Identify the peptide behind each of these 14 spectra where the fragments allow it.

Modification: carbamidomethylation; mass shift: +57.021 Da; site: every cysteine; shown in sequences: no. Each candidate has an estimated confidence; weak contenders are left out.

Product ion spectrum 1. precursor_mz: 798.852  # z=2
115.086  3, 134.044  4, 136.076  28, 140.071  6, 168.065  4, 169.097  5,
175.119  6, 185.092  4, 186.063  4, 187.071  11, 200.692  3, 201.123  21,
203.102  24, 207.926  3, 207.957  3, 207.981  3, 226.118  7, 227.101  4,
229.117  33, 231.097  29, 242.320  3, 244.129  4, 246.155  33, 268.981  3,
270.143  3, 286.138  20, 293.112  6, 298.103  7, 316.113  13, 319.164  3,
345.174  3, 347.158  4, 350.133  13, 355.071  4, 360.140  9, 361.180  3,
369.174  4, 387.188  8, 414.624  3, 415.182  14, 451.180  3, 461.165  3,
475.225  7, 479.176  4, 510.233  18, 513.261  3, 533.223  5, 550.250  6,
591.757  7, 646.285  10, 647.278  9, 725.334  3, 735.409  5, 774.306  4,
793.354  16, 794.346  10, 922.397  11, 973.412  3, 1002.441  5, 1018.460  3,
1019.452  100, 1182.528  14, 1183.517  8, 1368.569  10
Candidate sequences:
1) VEGEYPQ[Deamidated]FGNNDAR, possible
2) VEGEYPQFGN[Deamidated]NDAR, possible
Same sequence; the site is what is uncertain.
Precursor neutral mass: 1595.689 Da
Identified fragments (top candidate): imm Y at 136.076, y(1) at 175.119, int. EG at 187.071, a(2) at 201.123, int. PQ[Deamidated] at 227.101, b(2) at 229.117, y(2) at 246.155, b(3) at 286.138, int. EY at 293.112, int. EGE-18 at 298.103, int. EGE at 316.113, int. GEY at 350.133, y(3) at 361.180, a(4) at 387.188, b(4) at 415.182, y(4) at 475.225, int. EGEY at 479.176, y(9)^2 at 510.233, y(10)^2 at 591.757, y(6) at 646.285, y(11)-18^2 at 647.278, y(7) at 793.354, y(8) at 922.397, y(9)-17 at 1002.441, y(9) at 1019.452, y(10) at 1182.528, y(12) at 1368.569

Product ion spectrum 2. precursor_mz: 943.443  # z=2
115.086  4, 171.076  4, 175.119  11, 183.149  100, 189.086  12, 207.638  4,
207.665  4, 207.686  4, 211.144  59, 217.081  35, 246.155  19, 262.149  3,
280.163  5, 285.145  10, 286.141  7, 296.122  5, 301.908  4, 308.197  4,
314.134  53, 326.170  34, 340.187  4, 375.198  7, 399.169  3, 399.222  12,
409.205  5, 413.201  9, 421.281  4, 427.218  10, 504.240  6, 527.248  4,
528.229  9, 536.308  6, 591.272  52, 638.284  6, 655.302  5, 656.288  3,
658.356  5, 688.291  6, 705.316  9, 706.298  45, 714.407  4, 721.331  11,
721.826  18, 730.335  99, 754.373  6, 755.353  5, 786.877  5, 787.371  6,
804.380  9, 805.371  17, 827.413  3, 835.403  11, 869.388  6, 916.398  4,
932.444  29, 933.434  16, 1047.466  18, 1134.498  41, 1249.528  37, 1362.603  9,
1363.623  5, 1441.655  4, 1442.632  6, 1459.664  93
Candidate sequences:
1) SEPLPLDSNQVN[Deamidated]SEEAR, confident
Mods: deamidation on N12
Elemental formula: C77H124N22O33
Bonds covered: 14 of 16
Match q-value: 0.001
Precursor neutral mass: 1884.871 Da
Identified fragments: y(1) at 175.119, int. PL-28 at 183.149, a(2) at 189.086, int. PL at 211.144, b(2) at 217.081, y(2) at 246.155, a(3) at 286.141, b(3)-18 at 296.122, int. PLP at 308.197, b(3) at 314.134, int. PLD at 326.170, int. EPL at 340.187, y(3) at 375.198, a(4) at 399.222, b(4)-18 at 409.205, int. PLDS at 413.201, int. PLPL at 421.281, b(4) at 427.218, y(4) at 504.240, int. PLDSN at 527.248, int. PLPLD at 536.308, y(5) at 591.272, int. PLDSNQ at 655.302, y(6)-18 at 688.291, y(6) at 706.298, y(13)-18^2 at 721.331, y(13)-17^2 at 721.826, y(13)^2 at 730.335, y(14)^2 at 786.877, y(7) at 805.371, y(15)^2 at 835.403, y(8)-17 at 916.398, y(9) at 1047.466, y(10) at 1134.498, y(11) at 1249.528, y(12) at 1362.603, y(13)-18 at 1441.655, y(13)-17 at 1442.632, y(13) at 1459.664

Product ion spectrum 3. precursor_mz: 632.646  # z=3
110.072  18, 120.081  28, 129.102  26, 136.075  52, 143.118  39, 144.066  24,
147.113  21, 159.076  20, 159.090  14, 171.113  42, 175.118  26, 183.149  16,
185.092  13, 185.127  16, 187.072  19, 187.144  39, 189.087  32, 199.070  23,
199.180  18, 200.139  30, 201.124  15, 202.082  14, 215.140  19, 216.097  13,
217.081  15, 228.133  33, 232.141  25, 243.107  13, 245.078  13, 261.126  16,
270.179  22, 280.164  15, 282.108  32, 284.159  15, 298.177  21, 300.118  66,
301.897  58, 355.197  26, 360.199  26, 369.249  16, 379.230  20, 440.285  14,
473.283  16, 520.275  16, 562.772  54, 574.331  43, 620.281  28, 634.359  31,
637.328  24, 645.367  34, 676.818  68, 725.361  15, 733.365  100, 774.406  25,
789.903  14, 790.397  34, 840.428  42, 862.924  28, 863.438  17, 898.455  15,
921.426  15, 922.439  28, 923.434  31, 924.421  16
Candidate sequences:
1) DTTIIIDGVGDEATIQGR + a sodium ion in place of a proton (+21.982 Da) (site open), probable
Precursor neutral mass: 1894.916 Da
Identified fragments: y(1) at 175.118, a(2) at 189.087, b(2)-18 at 199.070, b(2) at 217.081, y(2) at 232.141, b(3)-18 at 300.118, y(3) at 360.199, y(4) at 473.283, y(11)^2 at 562.772, y(5) at 574.331, y(12)^2 at 620.281, y(6) at 645.367, y(13)^2 at 676.818, y(14)^2 at 733.365, y(7) at 774.406, y(15)^2 at 789.903, y(16)^2 at 840.428

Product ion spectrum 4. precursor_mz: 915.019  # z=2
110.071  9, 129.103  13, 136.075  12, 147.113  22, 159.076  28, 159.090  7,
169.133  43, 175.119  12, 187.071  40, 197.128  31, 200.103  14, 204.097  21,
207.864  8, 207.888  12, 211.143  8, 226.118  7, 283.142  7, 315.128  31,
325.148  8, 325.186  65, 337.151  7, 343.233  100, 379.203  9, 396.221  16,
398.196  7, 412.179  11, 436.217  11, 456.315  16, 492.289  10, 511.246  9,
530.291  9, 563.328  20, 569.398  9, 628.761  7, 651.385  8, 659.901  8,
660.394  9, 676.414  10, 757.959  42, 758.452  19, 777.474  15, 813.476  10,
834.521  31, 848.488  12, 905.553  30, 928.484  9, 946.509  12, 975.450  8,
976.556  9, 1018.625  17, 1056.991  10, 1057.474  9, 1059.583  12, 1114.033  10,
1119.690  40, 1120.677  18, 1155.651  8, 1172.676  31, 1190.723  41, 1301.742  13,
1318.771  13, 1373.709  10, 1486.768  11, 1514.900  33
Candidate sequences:
1) DAQPVQATLAGHALLPVK, confident
Mods: none
Elemental formula: C82H137N23O24
Bonds covered: 13 of 17
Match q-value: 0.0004
Precursor neutral mass: 1828.023 Da
Identified fragments: imm H at 110.071, y(1)-18 at 129.103, y(1) at 147.113, a(2) at 159.076, int. PV-28 at 169.133, b(2) at 187.071, int. PV at 197.128, int. AQ at 200.103, int. LP at 211.143, int. QP at 226.118, b(3) at 315.128, int. QPV at 325.186, y(3) at 343.233, int. AQPV at 396.221, b(4) at 412.179, y(4) at 456.315, b(5) at 511.246, y(5) at 569.398, y(13)-17^2 at 651.385, y(13)^2 at 659.901, y(15)^2 at 757.959, y(16)-17^2 at 813.476, y(8) at 834.521, y(17)-18^2 at 848.488, y(9) at 905.553, y(10) at 1018.625, y(11) at 1119.690, y(12) at 1190.723, y(13)-17 at 1301.742, y(13) at 1318.771, b(14) at 1373.709, y(15) at 1514.900

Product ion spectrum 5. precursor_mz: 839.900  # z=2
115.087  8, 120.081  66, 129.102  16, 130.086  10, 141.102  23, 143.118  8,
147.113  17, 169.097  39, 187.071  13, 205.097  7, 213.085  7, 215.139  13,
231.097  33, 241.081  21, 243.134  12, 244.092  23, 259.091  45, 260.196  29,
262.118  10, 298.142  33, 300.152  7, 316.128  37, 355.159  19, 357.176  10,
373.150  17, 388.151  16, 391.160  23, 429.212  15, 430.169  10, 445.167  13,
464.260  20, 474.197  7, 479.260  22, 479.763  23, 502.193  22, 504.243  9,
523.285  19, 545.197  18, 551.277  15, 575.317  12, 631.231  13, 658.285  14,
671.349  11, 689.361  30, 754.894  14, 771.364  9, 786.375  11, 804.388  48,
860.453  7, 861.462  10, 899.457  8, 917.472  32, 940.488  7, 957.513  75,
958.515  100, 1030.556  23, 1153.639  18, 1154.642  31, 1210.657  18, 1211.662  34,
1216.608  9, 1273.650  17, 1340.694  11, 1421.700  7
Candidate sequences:
1) EEFGGELIDGGPW[Dioxidation]LK, probable
Mods: dioxidation on W13
Elemental formula: C76H111N17O26
Bonds covered: 9 of 14
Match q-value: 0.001
Precursor neutral mass: 1677.785 Da
Identified fragments: imm F at 120.081, y(1)-18 at 129.102, y(1)-17 at 130.086, y(1) at 147.113, a(2) at 231.097, b(2)-18 at 241.081, int. GGE at 244.092, b(2) at 259.091, y(2) at 260.196, int. FGG at 262.118, int. GEL at 300.152, int. GGEL at 357.176, int. GPW[Dioxidation] at 373.150, b(3)-18 at 388.151, int. EFGG at 391.160, int. PW[Dioxidation]L at 429.212, int. GGPW[Dioxidation] at 430.169, b(4)-18 at 445.167, b(5)-18 at 502.193, y(4) at 575.317, b(6)-18 at 631.231, y(6) at 689.361, y(7)-18 at 786.375, y(7) at 804.388, y(8)-18 at 899.457, y(8) at 917.472, y(9) at 1030.556, y(12) at 1273.650

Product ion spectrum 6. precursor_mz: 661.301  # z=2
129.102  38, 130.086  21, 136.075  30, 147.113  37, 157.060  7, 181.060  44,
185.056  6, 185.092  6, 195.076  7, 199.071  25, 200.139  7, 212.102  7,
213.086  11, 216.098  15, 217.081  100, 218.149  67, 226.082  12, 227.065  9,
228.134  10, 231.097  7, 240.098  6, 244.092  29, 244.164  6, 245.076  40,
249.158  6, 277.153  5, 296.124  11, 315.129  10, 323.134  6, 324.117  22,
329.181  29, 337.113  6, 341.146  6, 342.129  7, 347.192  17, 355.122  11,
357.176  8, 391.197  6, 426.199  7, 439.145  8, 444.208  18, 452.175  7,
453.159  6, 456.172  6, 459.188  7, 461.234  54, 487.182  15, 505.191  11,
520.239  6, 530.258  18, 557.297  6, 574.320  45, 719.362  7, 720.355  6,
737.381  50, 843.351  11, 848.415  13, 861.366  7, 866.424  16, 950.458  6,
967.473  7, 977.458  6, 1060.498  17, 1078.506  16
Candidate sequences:
1) D[Dehydrated]EQTEYLNEAK, possible
2) DE[Dehydrated]QTEYLNEAK, unlikely
Same sequence; the site is what is uncertain.
Precursor neutral mass: 1320.587 Da
Identified fragments (top candidate): y(1)-18 at 129.102, y(1)-17 at 130.086, imm Y at 136.075, y(1) at 147.113, a(2) at 199.071, y(2)-18 at 200.139, int. TE-18 at 213.086, int. NE-28 at 216.098, y(2) at 218.149, int. NE-18 at 226.082, b(2) at 227.065, int. LN at 228.134, int. TE at 231.097, int. NE at 244.092, int. YL-28 at 249.158, int. YL at 277.153, int. NEA at 315.129, y(3)-18 at 329.181, b(3)-18 at 337.113, y(3) at 347.192, b(3) at 355.122, int. LNE at 357.176, int. YLN at 391.197, b(4)-17 at 439.145, y(4)-17 at 444.208, b(4) at 456.172, y(4) at 461.234, int. EYLN at 520.239, y(5)-17 at 557.297, y(5) at 574.320, y(6)-17 at 720.355, y(6) at 737.381, b(7)-18 at 843.351, y(7)-18 at 848.415, b(7) at 861.366, y(7) at 866.424, y(8) at 967.473, y(9)-17 at 1078.506

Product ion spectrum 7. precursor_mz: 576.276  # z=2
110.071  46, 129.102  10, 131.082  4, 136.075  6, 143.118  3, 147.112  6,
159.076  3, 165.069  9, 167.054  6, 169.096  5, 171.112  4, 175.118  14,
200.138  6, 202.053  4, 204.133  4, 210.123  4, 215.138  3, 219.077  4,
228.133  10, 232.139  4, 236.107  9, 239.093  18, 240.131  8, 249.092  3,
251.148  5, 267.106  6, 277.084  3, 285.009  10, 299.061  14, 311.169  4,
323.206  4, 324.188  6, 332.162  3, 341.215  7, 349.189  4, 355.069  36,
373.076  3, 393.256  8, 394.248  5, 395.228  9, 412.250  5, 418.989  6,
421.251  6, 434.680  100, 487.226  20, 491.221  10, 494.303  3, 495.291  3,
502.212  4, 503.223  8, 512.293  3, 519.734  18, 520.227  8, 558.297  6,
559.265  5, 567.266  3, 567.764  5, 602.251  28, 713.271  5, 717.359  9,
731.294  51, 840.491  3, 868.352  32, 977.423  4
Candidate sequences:
1) LGIHEDSQN[Ammonia-loss]R, possible
2) LGIHEDSQ[Ammonia-loss]NR, unlikely
Same sequence; the site is what is uncertain.
Precursor neutral mass: 1150.537 Da
Identified fragments (top candidate): imm H at 110.071, a(2) at 143.118, b(2) at 171.112, y(1) at 175.118, int. IH at 251.148, int. HE at 267.106, b(4) at 421.251, y(7)^2 at 434.680, y(4) at 487.226, y(8)^2 at 491.221, y(9)^2 at 519.734, precursor-18^2 at 567.266, precursor-17^2 at 567.764, y(5) at 602.251, y(6) at 731.294, y(7) at 868.352, b(9) at 977.423

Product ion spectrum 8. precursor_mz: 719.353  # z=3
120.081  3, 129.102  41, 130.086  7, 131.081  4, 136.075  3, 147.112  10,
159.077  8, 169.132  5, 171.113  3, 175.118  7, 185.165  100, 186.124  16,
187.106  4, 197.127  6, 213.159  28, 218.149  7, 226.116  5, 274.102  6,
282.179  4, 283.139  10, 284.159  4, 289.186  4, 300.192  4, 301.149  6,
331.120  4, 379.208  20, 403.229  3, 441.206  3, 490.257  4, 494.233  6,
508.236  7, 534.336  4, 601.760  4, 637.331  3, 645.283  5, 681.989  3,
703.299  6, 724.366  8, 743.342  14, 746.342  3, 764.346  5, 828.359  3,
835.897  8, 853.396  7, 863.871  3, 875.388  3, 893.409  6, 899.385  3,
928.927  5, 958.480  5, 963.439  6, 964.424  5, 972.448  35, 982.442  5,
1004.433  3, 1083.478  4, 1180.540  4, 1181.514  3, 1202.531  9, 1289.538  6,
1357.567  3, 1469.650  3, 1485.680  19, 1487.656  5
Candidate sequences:
1) LVSADGKPVSPTEESFSNAAK plus a sodium ion in place of a proton (+21.982 Da), site not determined, probable
Precursor neutral mass: 2155.037 Da
Identified fragments: imm F at 120.081, y(1)-18 at 129.102, y(1)-17 at 130.086, int. SA-28 at 131.081, y(1) at 147.112, int. SA at 159.077, int. PV-28 at 169.132, a(2) at 185.165, int. GK at 186.124, int. VS at 187.106, int. PV at 197.127, b(2) at 213.159, y(2) at 218.149, int. SAD at 274.102, b(3)-18 at 282.179, int. PVS at 284.159, y(3) at 289.186, b(3) at 300.192, int. DGK at 301.149, y(4) at 403.229, y(5) at 490.257, y(11)^2 at 601.760, y(6) at 637.331, y(12)^2 at 645.283, y(7) at 724.366, y(14)^2 at 743.342, y(16)^2 at 835.897, y(8) at 853.396, y(17)^2 at 893.409, y(18)^2 at 928.927, y(19)-18^2 at 963.439, y(19)^2 at 972.448, y(9) at 1004.433, y(11) at 1202.531, y(12) at 1289.538, y(14) at 1485.680

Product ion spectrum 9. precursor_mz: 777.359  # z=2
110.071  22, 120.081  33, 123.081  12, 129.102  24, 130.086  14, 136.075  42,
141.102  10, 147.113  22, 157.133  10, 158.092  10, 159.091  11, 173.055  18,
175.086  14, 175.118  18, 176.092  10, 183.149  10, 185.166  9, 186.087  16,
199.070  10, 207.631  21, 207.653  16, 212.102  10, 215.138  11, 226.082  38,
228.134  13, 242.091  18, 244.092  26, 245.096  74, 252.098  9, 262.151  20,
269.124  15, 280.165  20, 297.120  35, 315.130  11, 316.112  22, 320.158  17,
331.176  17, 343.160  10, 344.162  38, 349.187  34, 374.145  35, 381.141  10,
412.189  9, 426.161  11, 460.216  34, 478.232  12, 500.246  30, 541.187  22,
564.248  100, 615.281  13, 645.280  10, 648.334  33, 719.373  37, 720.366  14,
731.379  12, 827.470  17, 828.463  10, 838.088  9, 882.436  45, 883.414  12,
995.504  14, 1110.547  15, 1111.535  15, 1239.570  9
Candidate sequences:
1) ENAEDIYAGIEW[Oxidation]K, probable
Mods: oxidation on W12
Elemental formula: C69H100N16O25
Bonds covered: 9 of 12
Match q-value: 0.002
Precursor neutral mass: 1552.703 Da
Identified fragments: y(1)-18 at 129.102, y(1)-17 at 130.086, imm Y at 136.075, y(1) at 147.113, imm W at 159.091, b(2)-18 at 226.082, b(2) at 244.092, b(3)-18 at 297.120, b(3) at 315.130, int. AED at 316.112, y(2)-18 at 331.176, y(2) at 349.187, b(4)-18 at 426.161, y(3)-18 at 460.216, y(3) at 478.232, b(5)-18 at 541.187, y(5) at 648.334, y(6) at 719.373, y(7) at 882.436, y(9) at 1110.547

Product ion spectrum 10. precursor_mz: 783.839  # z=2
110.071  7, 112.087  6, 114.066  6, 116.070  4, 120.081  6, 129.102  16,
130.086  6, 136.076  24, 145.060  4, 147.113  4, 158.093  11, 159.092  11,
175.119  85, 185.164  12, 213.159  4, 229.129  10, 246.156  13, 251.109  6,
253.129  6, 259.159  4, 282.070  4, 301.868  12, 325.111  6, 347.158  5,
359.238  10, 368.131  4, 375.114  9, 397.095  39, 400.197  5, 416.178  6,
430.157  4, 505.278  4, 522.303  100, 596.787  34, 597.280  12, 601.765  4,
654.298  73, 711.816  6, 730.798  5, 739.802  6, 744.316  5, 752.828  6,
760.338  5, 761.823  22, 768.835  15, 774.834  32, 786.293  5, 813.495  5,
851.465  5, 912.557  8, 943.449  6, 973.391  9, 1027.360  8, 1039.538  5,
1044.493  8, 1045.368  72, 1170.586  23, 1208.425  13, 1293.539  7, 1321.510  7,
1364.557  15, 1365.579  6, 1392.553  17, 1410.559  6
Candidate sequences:
1) SGDDMTSLTDYIAR with a sodium ion in place of a proton (+21.982 Da) (unlocalised), probable
Precursor neutral mass: 1565.663 Da
Identified fragments: imm R-17 at 112.087, imm Y at 136.076, b(2) at 145.060, y(1)-17 at 158.093, y(1) at 175.119, y(2)-17 at 229.129, y(2) at 246.156, b(3) at 282.070, y(3) at 359.238, b(4) at 397.095, y(4)-17 at 505.278, y(4) at 522.303, y(12)^2 at 711.816, precursor-18^2 at 774.834, y(7) at 851.465, b(10)-18 at 1027.360, y(9) at 1039.538, b(10) at 1045.368, y(10) at 1170.586, b(11) at 1208.425, b(12) at 1321.510, a(13) at 1364.557, b(13) at 1392.553

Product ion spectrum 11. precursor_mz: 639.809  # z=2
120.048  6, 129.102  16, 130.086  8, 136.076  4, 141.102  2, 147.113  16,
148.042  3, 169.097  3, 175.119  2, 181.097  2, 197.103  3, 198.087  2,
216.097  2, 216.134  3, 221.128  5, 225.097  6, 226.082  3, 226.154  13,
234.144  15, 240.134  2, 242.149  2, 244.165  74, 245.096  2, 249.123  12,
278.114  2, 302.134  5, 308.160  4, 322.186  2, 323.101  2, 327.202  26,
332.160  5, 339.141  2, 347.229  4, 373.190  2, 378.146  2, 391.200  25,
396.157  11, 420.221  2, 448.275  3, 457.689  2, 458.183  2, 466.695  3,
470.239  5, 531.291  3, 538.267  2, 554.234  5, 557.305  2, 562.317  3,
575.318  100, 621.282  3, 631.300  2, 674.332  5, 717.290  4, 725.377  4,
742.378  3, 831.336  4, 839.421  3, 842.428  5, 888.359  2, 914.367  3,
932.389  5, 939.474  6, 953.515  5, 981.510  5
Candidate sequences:
1) QNNT[Dehydrated]NYNTLSK, probable
Mods: dehydration on T4
Elemental formula: C53H83N17O20
Bonds covered: 7 of 10
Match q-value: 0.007
Precursor neutral mass: 1277.603 Da
Identified fragments: y(1)-18 at 129.102, y(1)-17 at 130.086, imm Y at 136.076, y(1) at 147.113, y(2)-18 at 216.134, b(2)-18 at 225.097, b(2)-17 at 226.082, y(2) at 234.144, b(3)-18 at 339.141, y(3) at 347.229, y(7)^2 at 420.221, y(4) at 448.275, b(5) at 554.234, y(5) at 562.317, precursor-17^2 at 631.300, b(6) at 717.290, y(6) at 725.377, b(7) at 831.336, y(7) at 839.421, b(8)-18 at 914.367, b(8) at 932.389

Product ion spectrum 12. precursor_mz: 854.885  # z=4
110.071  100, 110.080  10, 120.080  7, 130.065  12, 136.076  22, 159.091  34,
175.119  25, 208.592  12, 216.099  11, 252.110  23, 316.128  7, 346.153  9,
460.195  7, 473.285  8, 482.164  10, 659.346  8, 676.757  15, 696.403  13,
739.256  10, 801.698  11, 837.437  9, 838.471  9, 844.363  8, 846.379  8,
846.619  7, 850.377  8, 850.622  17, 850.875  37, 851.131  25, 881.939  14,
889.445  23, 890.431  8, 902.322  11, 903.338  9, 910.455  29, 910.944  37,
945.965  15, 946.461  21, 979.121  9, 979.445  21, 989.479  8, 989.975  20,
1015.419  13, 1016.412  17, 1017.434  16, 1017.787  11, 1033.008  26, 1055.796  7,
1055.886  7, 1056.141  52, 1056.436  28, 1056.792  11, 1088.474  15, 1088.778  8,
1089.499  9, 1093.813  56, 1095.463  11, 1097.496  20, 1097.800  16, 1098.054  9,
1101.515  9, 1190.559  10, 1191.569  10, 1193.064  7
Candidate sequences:
1) HNDDEQYIWESSAGGTFSIRPDTEGEQLGR, carrying a sodium ion in place of a proton (+21.982 Da) at an undetermined site, probable
Precursor neutral mass: 3415.511 Da
Identified fragments: imm H at 110.071, imm F at 120.080, imm Y at 136.076, imm W at 159.091, y(1) at 175.119, int. SAG at 216.099, b(2) at 252.110, y(4) at 473.285, b(4) at 482.164, y(6) at 659.346, b(10)^2 at 676.757, b(6) at 739.256, precursor-18^4 at 850.377, precursor-17^4 at 850.622, precursor-17^4 13C at 850.875, precursor-17^4 13C2 at 851.131, y(16)^2 at 881.939, y(8) at 889.445, b(7) at 902.322, y(17)^2 at 910.455, y(18)^2 at 945.965, y(18)^2 13C at 946.461, y(26)^3 at 979.121, y(19)^2 at 989.479, b(8) at 1015.419, y(20)^2 at 1033.008, y(28)^3 at 1055.796, y(29)^3 at 1093.813, y(10) at 1101.515

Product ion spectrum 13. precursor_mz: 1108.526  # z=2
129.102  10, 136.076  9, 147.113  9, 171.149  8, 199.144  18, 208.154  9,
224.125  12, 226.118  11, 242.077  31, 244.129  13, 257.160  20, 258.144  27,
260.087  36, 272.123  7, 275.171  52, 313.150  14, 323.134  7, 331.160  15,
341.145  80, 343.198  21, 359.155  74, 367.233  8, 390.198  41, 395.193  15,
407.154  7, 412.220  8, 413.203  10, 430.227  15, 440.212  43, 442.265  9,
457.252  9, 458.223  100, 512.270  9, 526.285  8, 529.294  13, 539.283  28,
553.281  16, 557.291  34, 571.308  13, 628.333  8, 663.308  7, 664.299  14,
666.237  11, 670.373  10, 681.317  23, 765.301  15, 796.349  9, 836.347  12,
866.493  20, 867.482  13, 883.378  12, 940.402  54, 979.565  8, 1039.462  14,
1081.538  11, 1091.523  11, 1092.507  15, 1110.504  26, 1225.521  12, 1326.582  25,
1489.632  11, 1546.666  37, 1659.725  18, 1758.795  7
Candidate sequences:
1) DGSVVVLGYTDAVGSDQYN[Deamidated]QK, confident
Mods: deamidation on N19
Elemental formula: C95H146N24O37
Bonds covered: 17 of 20
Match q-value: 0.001
Precursor neutral mass: 2215.037 Da
Identified fragments: y(1)-18 at 129.102, imm Y at 136.076, y(1) at 147.113, int. VV-28 at 171.149, int. VV at 199.144, int. GSV-18 at 226.118, b(3)-18 at 242.077, int. GSV at 244.129, y(2)-18 at 257.160, y(2)-17 at 258.144, b(3) at 260.087, y(2) at 275.171, a(4) at 331.160, b(4)-18 at 341.145, int. GSVV at 343.198, b(4) at 359.155, y(3) at 390.198, int. DQY at 407.154, a(5) at 430.227, b(5)-18 at 440.212, b(5) at 458.223, a(6) at 529.294, b(6)-18 at 539.283, b(6) at 557.291, y(5)-17 at 664.299, b(7) at 670.373, y(5) at 681.317, y(6) at 796.349, y(7) at 883.378, y(8) at 940.402, y(9) at 1039.462, y(10)-18 at 1092.507, y(10) at 1110.504, y(11) at 1225.521, y(12) at 1326.582, y(13) at 1489.632, y(14) at 1546.666, y(15) at 1659.725, y(16) at 1758.795

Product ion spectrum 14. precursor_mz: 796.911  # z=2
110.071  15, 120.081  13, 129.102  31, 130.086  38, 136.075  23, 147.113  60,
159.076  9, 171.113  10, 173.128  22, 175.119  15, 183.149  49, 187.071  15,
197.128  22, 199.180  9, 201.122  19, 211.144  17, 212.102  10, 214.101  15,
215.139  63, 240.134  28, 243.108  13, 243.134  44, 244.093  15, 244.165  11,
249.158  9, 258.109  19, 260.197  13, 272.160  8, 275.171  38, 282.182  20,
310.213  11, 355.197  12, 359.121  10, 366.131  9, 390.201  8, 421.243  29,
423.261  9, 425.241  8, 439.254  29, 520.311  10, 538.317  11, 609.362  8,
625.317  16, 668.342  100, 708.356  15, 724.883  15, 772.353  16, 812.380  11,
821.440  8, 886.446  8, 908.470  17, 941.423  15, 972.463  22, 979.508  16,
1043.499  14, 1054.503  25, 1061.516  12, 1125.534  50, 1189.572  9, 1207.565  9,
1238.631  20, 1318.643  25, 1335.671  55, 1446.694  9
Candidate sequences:
1) GSLPIALEEVATDGAK with a sodium ion in place of a proton (+21.982 Da) (unlocalised), probable
Precursor neutral mass: 1591.807 Da
Identified fragments: y(1)-18 at 129.102, y(1)-17 at 130.086, y(1) at 147.113, y(2)-17 at 201.122, b(3)-18 at 240.134, int. VAT at 272.160, y(3) at 275.171, int. PIA at 282.182, b(4) at 355.197, y(13)^2 at 668.342, y(14)^2 at 724.883, y(8) at 812.380, y(9) at 941.423, y(10) at 1054.503, y(11) at 1125.534, y(12) at 1238.631, b(13) at 1318.643, y(13) at 1335.671, b(15) at 1446.694

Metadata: The protein sample was treated with trypsin for digestion. Acquired on Q Exactive with HCD.